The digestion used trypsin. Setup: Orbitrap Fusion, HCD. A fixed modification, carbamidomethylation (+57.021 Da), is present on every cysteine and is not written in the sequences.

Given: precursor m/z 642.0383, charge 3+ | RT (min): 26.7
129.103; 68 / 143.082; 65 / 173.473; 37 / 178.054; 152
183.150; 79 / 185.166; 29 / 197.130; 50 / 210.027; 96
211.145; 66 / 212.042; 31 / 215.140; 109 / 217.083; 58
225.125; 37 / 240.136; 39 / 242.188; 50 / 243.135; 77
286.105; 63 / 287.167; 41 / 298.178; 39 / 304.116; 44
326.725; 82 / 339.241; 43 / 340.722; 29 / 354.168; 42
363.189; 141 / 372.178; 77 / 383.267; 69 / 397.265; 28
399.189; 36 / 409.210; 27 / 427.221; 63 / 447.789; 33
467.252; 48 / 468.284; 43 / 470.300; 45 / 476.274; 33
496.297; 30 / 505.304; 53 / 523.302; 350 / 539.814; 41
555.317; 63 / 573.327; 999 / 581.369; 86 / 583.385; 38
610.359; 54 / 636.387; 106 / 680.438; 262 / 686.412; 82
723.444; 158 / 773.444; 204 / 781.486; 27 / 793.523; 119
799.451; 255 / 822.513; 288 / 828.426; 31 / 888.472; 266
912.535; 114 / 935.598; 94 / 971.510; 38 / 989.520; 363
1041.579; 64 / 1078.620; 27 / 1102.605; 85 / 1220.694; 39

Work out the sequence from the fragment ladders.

Precursor m/z 642.0383 at 3+ works out to 1923.093 Da neutral mass.

y-ion ladder, read starting at the C-terminus, from H2O plus a proton (19.018):
y(n) 363.189: +344.171 = a gap of unknown composition
y(n) 476.274: +113.085 = L/I
y(n) 573.327: +97.053 = P
y(n) 686.412: +113.085 = L/I
y(n) 773.444: +87.032 = S
y(n) 888.472: +115.028 = D
y(n) 989.520: +101.048 = T
y(n) 1102.605: +113.085 = L/I
Last y ion to whole peptide (MH+): 821.50 = a gap of unknown composition

The b ladder begins at 1.007 (a proton) and is read from the N-terminus:
b2 143.082: +142.075 = a mass that would fit A + A
b3 240.136: +97.054 = P
b(n) 610.359: +370.223 = a gap of unknown composition
b(n) 723.444: +113.085 = L/I
b(n) 822.513: +99.069 = V
b(n) 935.598: +113.085 = L/I

The steps fix <gap 142.075>P<gap 370.223>LVLTDSLPL<gap 344.171>, where a mass stands for residues that they leave open. L = Leu or Ile.

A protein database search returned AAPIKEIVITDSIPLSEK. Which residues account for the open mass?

Gap 142.075 -> AA (142.074)
Gap 370.223 -> IKE (370.222)
Gap 344.171 -> SEK (344.170)
Calculated mass 1923.093 Da; observed 1923.093 Da.

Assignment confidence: very strong
Ion assignments: 363.189 is y3+ | 476.274 is y4+ | 573.327 is y5+ | 287.167 is y5++ | 686.412 is y6+ | 773.444 is y7+ | 888.472 is y8+ | 989.520 is y9+ | 1102.605 is y10+ | 143.082 is b2+ | 240.136 is b3+ | 610.359 is b6+ | 723.444 is b7+ | 822.513 is b8+ | 935.598 is b9+ | 129.103 is y1-H2O+ | 555.317 is y5-H2O+ | 971.510 is y9-H2O+ | 1220.694 is b12-H2O+ | 183.150 is internal PI-CO | 197.130 is internal IT-H2O | 211.145 is internal PI | 215.140 is internal IT | 217.083 is internal TD | 225.125 is internal EI-H2O | 242.188 is internal IK | 243.135 is internal EI | 286.105 is internal TDS-H2O | 298.178 is internal SIP | 304.116 is internal TDS | 339.241 is internal PIK | 427.221 is internal PLSE | 468.284 is internal PIKE | 470.300 is internal KEIV | 581.369 is internal PIKEI | 680.438 is internal PIKEIV